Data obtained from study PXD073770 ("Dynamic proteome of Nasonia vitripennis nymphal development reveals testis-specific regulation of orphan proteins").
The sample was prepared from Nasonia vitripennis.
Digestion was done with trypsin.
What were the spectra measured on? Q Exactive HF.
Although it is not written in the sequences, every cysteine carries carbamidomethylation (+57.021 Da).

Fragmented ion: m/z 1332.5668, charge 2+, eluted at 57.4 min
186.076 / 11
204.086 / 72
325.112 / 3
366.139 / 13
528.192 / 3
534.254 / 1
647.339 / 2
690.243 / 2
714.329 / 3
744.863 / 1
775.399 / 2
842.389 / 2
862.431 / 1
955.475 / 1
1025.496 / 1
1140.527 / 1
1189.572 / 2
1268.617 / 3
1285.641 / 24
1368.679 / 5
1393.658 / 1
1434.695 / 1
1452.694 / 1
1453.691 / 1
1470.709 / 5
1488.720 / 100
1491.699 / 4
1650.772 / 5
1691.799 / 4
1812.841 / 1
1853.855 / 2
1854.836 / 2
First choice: ALDSFLQSYN(+1378.48)K
Conf.: 90%
Modified residues: an N-glycan of composition HexNAc2Hex6 on N10 | Elemental formula: C110H174N16O59 | Mass error: +3.1 ppm | Bond coverage: 5 of 10 | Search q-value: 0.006 | Protein match: Sodium/potassium-transporting ATPase subunit beta-2 (100120521, A0A7M7G561)
Ion assignments: 1488.720 = Y1, 204.086 = HexNAc, 1285.641 = Y0, 366.139 = HexHexNAc, 186.076 = HexNAc-H2O, 1691.799 = Y2, 528.192 = Hex2HexNAc, 1853.855 = Y3, 775.399 = b7, 647.339 = b6, 862.431 = b8, 534.254 = b5, 744.863 = Y1^2, 1025.496 = b9